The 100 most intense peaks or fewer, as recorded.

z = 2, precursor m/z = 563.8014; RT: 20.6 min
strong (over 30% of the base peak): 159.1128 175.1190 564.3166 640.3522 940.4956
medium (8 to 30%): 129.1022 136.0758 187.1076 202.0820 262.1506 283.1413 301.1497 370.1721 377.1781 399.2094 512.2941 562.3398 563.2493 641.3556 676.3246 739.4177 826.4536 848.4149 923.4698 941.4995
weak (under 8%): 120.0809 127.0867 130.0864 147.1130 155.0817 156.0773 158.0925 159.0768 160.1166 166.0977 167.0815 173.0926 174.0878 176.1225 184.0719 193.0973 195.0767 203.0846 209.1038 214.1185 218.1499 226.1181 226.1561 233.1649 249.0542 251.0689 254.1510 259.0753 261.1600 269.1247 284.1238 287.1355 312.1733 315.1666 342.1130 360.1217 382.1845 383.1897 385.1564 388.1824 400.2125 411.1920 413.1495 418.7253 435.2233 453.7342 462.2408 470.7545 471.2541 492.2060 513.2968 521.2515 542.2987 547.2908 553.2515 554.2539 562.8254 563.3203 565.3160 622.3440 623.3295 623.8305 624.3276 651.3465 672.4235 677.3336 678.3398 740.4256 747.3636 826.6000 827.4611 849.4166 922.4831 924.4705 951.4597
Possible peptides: {"SVNSVQLHSR": "high, 99%"}
Calculated monoisotopic mass: 1125.5891 Da | Cleavages seen: 8 of 9 | Protein: Aminopeptidase (PTSG_02947, F2U3T3) | Residues: 47-56 | Organism: Salpingoeca rosetta | Stretches of unproven order: S1-V2
Matched peaks:
- y1-NH3, 158.09
- a2, 159.11
- a2 M+1, 160.12
- int(NS-CO), 174.09
- y1, 175.12
- y1 M+1, 176.12
- int(NS-H2O), 184.07
- b2, 187.11
- int(NS), 202.08
- int(NS) M+1, 203.08
- int(VN), 214.12
- y2, 262.15
- b3-H2O, 283.14
- b3-NH3, 284.12
- b3, 301.15
- int(SVQ), 315.17
- b4-H2O, 370.17
- y3-NH3, 382.18
- b4, 388.18
- y3, 399.21
- y3 M+1, 400.21
- y8-NH3 2+, 462.24
- y8 2+, 470.75
- y8 2+ M+1, 471.25
- y4, 512.29
- y4 M+1, 513.30
- y5-H2O, 622.34
- y5-NH3, 623.33
- y5-NH3 M+1, 624.33
- y5, 640.35
- y5 M+1, 641.36
- y6, 739.42
- y6 M+1, 740.43
- y7, 826.45
- y7 M+1, 827.46
- y8-H2O, 922.48
- y8-NH3, 923.47
- y8-NH3 M+1, 924.47
- y8, 940.50
- y8 M+1, 941.50

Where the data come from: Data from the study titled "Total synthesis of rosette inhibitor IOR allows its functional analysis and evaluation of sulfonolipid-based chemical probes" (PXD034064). Enzyme: trypsin.